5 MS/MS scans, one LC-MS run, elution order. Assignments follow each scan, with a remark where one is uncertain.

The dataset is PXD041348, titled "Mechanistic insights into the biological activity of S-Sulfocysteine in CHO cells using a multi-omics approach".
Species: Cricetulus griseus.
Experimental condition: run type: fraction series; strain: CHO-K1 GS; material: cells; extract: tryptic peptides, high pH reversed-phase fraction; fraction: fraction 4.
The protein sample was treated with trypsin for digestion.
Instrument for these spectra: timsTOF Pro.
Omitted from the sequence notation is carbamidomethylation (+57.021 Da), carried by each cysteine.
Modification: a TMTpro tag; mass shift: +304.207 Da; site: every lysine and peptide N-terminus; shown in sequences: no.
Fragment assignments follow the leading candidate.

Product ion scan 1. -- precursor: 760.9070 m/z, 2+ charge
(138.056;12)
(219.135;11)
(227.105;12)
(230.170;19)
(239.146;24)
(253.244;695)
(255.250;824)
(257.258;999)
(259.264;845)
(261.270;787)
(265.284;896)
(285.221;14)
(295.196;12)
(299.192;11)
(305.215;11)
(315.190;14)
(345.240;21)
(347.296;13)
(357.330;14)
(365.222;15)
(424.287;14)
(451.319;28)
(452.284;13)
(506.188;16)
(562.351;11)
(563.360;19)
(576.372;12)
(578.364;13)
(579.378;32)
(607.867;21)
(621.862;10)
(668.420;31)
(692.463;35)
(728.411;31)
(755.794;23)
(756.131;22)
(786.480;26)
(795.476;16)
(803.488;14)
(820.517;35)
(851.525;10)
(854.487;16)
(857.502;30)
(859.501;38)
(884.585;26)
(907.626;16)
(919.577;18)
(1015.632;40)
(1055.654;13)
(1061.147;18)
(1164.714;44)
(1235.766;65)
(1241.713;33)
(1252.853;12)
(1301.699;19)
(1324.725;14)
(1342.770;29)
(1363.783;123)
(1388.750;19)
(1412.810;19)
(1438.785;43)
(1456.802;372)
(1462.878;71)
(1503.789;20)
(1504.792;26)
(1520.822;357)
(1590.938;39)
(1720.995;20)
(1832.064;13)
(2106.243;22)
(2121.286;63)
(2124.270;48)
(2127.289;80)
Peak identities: whole tag (305.215), a1 (424.287), b1 (452.284), y4 (506.188), b2 (884.585), b3 (1015.632), b5 (1241.713), b6 (1388.750)
Proposed sequence: FKMPEM[+15.9949]N (confidence 0.55)

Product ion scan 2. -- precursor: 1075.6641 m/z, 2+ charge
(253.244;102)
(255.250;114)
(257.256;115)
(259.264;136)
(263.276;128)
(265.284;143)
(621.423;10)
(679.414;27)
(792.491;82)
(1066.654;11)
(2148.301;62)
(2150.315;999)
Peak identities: y3 (621.423), b3 (679.414), b4 (792.491), prec-H2O 2+ (1066.654), prec (2150.315)
Proposed sequence: NLFIPTQAVGAIIGK (confidence 0.60)

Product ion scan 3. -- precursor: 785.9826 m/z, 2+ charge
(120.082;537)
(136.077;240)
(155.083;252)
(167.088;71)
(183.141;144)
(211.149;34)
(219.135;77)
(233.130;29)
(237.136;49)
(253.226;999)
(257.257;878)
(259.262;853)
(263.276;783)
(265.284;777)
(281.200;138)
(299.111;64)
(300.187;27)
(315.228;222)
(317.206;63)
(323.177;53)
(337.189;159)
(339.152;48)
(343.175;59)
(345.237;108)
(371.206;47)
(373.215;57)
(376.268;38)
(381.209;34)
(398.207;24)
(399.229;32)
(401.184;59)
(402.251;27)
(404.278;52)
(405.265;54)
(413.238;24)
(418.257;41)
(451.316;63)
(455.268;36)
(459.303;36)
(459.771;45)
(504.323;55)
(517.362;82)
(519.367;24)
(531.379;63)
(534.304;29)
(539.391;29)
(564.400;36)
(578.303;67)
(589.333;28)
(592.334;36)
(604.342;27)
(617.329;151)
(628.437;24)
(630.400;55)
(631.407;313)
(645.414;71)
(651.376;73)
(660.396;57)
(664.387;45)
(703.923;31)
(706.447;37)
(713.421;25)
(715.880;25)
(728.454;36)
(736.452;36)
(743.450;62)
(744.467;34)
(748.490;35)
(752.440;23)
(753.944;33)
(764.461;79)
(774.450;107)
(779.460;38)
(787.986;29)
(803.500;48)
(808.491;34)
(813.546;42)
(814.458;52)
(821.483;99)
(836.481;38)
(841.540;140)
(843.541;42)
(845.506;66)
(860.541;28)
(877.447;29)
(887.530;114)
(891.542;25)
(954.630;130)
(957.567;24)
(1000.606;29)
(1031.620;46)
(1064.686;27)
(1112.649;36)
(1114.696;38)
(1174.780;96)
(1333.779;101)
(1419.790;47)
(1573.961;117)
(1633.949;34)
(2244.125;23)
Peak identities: imm. Y (136.077), y3 (300.187), b1 (404.278), b2 (517.362), y6 (617.329), b3 (631.407), b4 (728.454), a5 (813.546), b5 (841.540), b6 (954.630)
Proposed sequence: VLNPLLPYGPAL (confidence 0.60)

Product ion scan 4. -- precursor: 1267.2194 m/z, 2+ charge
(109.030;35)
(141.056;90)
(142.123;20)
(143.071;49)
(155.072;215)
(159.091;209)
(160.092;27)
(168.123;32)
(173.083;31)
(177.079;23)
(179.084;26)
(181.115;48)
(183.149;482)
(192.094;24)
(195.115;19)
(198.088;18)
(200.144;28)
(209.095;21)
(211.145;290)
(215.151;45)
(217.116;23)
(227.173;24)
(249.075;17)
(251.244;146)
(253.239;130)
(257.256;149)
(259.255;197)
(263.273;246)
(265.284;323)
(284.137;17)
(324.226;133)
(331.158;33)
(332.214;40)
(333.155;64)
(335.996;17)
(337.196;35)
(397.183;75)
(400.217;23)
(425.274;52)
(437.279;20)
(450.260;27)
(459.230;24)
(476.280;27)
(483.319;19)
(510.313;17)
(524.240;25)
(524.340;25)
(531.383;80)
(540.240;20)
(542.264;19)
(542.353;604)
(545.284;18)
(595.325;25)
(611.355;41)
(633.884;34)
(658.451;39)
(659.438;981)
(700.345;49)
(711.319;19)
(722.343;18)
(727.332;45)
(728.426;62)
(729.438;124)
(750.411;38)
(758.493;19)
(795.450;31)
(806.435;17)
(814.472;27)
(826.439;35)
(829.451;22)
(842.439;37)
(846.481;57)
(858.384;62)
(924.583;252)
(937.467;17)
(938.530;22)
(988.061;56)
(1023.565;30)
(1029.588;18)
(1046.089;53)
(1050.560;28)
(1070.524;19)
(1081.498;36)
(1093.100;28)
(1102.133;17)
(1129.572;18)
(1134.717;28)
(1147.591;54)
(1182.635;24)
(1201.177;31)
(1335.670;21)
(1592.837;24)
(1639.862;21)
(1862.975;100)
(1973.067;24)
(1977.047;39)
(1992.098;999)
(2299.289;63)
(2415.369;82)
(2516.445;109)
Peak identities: imm. W (159.091), int(PLL) (324.226), y3 (332.214), int(PLLT) (425.274), y5-H2O (524.340), b2 (531.383), y5 (542.353), b3 (659.438), y6 (728.426), b6 (924.583), b8 (1134.717), y14-NH3 (1592.837), b15 (1992.098)
Proposed sequence: LLQPPAPIMPLDTNWPLLTV (confidence 0.75)

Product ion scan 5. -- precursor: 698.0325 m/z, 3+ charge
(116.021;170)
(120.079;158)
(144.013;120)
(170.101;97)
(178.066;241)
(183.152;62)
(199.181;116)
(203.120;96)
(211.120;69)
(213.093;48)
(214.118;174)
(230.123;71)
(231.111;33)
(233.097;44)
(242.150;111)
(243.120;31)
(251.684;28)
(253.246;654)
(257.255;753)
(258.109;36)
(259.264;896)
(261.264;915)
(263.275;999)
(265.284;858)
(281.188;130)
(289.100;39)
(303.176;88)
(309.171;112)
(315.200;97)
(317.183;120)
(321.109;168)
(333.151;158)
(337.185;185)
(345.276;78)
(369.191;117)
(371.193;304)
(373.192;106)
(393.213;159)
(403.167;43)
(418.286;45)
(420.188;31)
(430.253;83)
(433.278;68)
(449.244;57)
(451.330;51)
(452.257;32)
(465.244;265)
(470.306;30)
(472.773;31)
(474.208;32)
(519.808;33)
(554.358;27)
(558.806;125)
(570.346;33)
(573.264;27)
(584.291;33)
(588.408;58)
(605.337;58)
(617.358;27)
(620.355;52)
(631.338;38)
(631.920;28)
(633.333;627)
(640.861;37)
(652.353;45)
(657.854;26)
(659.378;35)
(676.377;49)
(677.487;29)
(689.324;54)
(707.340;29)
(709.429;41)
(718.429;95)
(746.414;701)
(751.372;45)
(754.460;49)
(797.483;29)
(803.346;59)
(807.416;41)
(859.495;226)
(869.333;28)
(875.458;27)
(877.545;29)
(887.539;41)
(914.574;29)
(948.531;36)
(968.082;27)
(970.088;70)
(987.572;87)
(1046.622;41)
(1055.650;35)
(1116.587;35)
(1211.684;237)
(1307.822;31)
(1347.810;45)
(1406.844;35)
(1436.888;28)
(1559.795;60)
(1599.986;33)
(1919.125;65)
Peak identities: y2-H2O (242.150), y3-NH3 (403.167), y3 (420.188), b1 (465.244), a3 (605.337), b3 (633.333), b4 (746.414), b5 (859.495), b6 (987.572), b7 (1116.587), b11 (1559.795)
Proposed sequence: CPALLQEMVNVICQL (confidence 0.99)
Backbone bonds with an ion: 8 of 14; Peptide ends: one end was not made by the enzyme; Order taken from the database: P2-A3, M8-V11, C13-L15